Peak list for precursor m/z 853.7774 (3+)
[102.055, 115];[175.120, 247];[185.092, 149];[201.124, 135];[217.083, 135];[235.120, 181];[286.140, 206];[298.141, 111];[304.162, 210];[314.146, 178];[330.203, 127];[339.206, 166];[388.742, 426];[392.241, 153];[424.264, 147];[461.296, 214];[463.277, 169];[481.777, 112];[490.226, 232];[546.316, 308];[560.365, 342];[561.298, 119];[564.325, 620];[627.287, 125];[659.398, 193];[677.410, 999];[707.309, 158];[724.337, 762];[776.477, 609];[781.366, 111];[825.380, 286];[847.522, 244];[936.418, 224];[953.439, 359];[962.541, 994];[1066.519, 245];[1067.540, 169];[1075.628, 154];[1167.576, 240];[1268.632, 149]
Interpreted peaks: 102.055 [immonium E], 175.120 [y1], 201.124 [int. LS], 217.083 [int. SE], 235.120 [int. PH], 286.140 [int. VAD], 304.162 [y2], 314.146 [y5++], 392.241 [b1], 463.277 [b2], 490.226 [y4], 546.316 [b3-H2O], 564.325 [b3], 627.287 [y5], 659.398 [b4-H2O], 677.410 [b4], 707.309 [y6-NH3], 724.337 [y6], 776.477 [b5], 825.380 [y7], 847.522 [b6], 936.418 [y8-NH3], 953.439 [y8], 962.541 [b7], 1066.519 [y9], 1075.628 [b8], 1167.576 [y10], 1268.632 [y11]
Best match: [iTRAQ8plex]-SATIVADLSETTIQTPHGEER
Conf.: confident, 99%
Alternative assignments: none
Elemental formula: C101[13C]7H179N30[15N]O40 | Monoisotopic mass: 2558.3131 Da | Share of listed intensity explained: 80% | Bonds covered: 18 of 20 | Taxon: Capra hircus | Measured neutral mass: 2558.310 Da | Order not shown by the fragments: S9-E10, G18-E19

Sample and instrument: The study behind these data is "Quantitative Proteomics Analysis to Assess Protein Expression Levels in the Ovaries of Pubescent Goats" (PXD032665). The sample is from Capra hircus. Conditions of this sample: strain: Anhui white goat; material: ovary; itraq mix: prepubertal and pubertal ovaries. The enzyme used for digestion was trypsin. For these measurements the instrument was Q Exactive HF.